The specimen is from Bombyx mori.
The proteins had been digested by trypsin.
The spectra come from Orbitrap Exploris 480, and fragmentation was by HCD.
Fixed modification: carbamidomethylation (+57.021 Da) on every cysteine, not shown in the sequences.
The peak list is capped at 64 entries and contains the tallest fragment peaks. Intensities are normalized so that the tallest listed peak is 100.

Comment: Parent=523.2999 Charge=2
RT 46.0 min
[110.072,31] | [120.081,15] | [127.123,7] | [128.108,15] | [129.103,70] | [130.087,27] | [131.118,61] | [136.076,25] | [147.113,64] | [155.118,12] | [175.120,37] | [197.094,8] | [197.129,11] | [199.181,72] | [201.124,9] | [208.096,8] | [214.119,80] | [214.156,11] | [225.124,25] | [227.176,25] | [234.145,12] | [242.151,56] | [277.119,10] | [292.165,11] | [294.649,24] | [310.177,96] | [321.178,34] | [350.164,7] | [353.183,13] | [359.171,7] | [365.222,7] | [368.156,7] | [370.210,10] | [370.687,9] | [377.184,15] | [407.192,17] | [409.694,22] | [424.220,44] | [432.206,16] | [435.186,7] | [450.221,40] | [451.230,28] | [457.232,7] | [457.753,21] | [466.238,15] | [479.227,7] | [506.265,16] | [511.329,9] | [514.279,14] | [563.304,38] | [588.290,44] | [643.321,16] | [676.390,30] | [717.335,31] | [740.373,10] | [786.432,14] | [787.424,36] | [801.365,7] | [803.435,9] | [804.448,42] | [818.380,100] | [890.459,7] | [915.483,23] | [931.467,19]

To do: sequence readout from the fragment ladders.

Charge 2+ and m/z 523.2999 put the neutral mass of the precursor at 1044.585 Da.

y ions in order from the C-terminus, measured from water plus a proton (19.018):
y1 147.113: +128.095 = K
y2 234.145: +87.032 = S
y3 321.178: +87.033 = S
y4 450.221: +129.043 = E
y5 563.304: +113.083 = L/I
y6 676.390: +113.086 = L/I
y7 804.448: +128.058 = Q
MH+ - last y ion: 241.14 = a gap (could be L/I + Q, in either order)

Beginning at a proton (1.007), read the b ions from the N-terminus:
b2 242.151: +241.144 = a gap (could be L/I + Q, in either order)
b3 370.210: +128.059 = Q

From these steps alone: [241.144]QLLESSK. L = Leu or Ile.

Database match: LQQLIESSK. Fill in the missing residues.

LQ accounts for the 241.144 gap (calc. 241.143).
The whole peptide comes to 1044.582 Da, against 1044.585 measured.

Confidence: almost certain
Peak labels:
147.113  y1
234.145  y2
321.178  y3
450.221  y4
563.304  y5
676.390  y6
804.448  y7
242.151  b2
370.210  b3
129.103  y1-H2O
130.087  y1-NH3
432.206  y4-H2O
786.432  y7-H2O
787.424  y7-NH3
915.483  y8-NH3
457.753  y8-H2O++
225.124  b2-NH3
353.183  b3-NH3
214.156  a2